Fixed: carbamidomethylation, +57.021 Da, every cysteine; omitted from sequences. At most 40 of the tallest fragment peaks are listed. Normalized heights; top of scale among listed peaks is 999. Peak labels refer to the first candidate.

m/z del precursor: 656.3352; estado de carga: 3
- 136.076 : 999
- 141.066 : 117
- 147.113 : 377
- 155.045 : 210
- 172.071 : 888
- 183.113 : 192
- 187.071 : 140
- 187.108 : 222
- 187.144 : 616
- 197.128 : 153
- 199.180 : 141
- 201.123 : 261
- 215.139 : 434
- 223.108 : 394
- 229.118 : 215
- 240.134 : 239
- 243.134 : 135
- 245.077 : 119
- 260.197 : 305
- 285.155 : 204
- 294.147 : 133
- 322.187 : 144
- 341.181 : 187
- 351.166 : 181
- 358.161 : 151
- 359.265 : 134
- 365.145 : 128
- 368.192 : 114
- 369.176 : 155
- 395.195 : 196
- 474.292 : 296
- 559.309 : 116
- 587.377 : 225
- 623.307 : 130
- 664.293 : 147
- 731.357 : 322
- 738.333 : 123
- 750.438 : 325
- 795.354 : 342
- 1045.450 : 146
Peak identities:
- 147.113: y1 +K
- 260.197: y2 +L
- 359.265: y3 +V
- 474.292: y4 +D
- 587.377: y5 +L
- 750.438: y6 +Y
- 172.071: b2 +GN
- 285.155: b3 +L
- 155.045: b2-17
- 368.192: b4-18
- 369.176: b4-17
- 187.144: internal LT-28
- 197.128: internal LT-18
- 201.123: internal LD-28
- 215.139: internal LT
- 229.118: internal LD
- 243.134: internal LE
- 245.077: internal ED
- 358.161: internal LED
- 136.076: Y immonium
Possible sequences:
#1 GNLTLEDVNNM[Oxidation]YLDVLK (prob. 99%)
Formula: C85H139N21O30S
Monoisotopic mass: 1965.9717 Da
Error: +6.1 ppm
Intensity explained: 63%
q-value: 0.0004
Protein match: CheC-like family protein (cheC, C7GBT2)
Taxon: Roseburia intestinalis
Precursor neutral mass: 1965.984 Da
Probably mixed in: ADLSNYFISYGDLDTM[Oxidation]K, charge 3, m/z 656.97; its peaks: b2 187.071, y2 294.147, y3 395.195, y5 623.307, b6 664.293, y6 738.333, y7 795.354, y9 1045.450

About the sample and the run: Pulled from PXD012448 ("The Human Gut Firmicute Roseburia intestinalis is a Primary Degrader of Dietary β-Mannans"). The sample comes from Roseburia intestinalis L1-82. Protease used: trypsin. Instrument and fragmentation method: Q Exactive, HCD.